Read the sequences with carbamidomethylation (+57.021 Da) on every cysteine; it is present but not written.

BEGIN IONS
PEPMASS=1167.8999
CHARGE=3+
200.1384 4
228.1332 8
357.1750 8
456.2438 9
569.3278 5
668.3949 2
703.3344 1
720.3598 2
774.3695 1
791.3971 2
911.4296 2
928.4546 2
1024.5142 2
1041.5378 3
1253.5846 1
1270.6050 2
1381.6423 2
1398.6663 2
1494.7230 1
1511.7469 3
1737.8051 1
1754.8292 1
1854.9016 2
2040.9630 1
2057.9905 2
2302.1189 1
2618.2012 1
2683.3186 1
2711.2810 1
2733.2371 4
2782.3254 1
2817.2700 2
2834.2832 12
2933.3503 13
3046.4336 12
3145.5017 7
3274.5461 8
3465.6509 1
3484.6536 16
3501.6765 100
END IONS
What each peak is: no assignments
ID: unassigned
Observed mass: 3500.678 Da

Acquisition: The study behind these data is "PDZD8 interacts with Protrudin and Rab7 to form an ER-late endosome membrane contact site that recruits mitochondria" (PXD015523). The origin of the sample is Homo sapiens. The sample was digested using trypsin. The experiment used Q Exactive Plus as its mass spectrometer. Where isotope peaks gave a fragment's charge, it was converted to its singly charged m/z.